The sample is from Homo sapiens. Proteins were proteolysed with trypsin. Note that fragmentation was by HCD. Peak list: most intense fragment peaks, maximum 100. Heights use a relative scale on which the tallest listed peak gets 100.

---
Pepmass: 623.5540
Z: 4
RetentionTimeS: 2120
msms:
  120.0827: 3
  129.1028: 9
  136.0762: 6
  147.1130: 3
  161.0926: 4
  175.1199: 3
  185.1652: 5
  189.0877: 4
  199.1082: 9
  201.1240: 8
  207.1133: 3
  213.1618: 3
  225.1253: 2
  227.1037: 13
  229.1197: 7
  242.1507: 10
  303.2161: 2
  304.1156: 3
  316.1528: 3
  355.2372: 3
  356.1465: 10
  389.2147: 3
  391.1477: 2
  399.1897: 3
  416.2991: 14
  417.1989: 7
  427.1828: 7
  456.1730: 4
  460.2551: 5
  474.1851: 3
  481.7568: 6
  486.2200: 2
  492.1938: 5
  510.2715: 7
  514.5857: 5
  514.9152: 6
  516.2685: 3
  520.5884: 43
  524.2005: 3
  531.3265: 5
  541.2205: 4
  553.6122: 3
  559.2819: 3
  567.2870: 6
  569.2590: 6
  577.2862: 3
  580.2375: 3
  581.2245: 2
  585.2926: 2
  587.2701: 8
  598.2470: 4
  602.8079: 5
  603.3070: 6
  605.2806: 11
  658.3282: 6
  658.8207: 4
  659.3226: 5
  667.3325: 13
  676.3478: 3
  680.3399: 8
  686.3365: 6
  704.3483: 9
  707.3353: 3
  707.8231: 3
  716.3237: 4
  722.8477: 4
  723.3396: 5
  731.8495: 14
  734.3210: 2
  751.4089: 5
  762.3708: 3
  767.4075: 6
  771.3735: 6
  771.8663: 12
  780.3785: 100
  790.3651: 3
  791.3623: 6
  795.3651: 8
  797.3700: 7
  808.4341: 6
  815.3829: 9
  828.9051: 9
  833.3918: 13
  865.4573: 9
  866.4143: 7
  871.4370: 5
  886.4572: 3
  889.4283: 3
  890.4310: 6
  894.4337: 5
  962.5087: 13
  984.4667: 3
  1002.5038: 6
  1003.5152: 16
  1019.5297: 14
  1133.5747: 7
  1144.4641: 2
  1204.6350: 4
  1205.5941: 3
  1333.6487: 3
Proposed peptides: {"TSTSDLVEVPEEANGPGGGYDLRK": 0.99}
Modifications: none | Chemical formula: C105H167N29O41 | Monoisotopic mass: 2490.1874 Da | Explained intensity: 72% | Protein: SH3 and cysteine-rich domain-containing protein (STAC, Q99469) | Residues: 228-251 | Organism: Homo sapiens
Identified fragments: y15^2 at 780.3785, y15^3 at 520.5884, y3 at 416.2991, y14^2 at 731.8495, y10 at 1019.5297, y13^2 at 667.3325, b8 at 833.3918, y9 at 962.5087, int(PE) at 227.1037, y15-NH3^2 at 771.8663, b6 at 605.2806, int(PEE) at 356.1465, y8 at 865.4573, int(PE-CO) at 199.1082, b7 at 704.3483, b8-H2O at 815.3829, y1-H2O at 129.1028, b6-H2O at 587.2701, int(DL-CO) at 201.1240, y10^2 at 510.2715, int(PEEA) at 427.1828, int(DL) at 229.1197, int(TSDL) at 417.1989, y11 at 1133.5747, Imm-Y at 136.0762, y15-H2O^2 at 771.3735, y13-H2O^2 at 658.3282, y7 at 808.4341, y11^2 at 567.2870, b7-H2O at 686.3365, y9^2 at 481.7568, y10-NH3 at 1002.5038, y12^2 isotope at 603.3070, y4 at 531.3265, int(LV-CO) at 185.1652, y13-NH3^2 isotope at 659.3226, b5 at 492.1938, y17^2 at 894.4337, y12^2 at 602.8079, y14-NH3^2 at 723.3396, y6 at 751.4089, a2 at 161.0926, y14-H2O^2 at 722.8477, int(PEEANG) at 598.2470, b2 at 189.0877, y13-NH3^2 at 658.8207, y1 at 147.1130, y13 at 1333.6487, b5-H2O at 474.1851, int(LV) at 213.1618, int(TSD) at 304.1156, int(SDL) at 316.1528, a6 at 577.2862, y16^3 at 553.6122, y2 at 303.2161, int(STSD) at 391.1477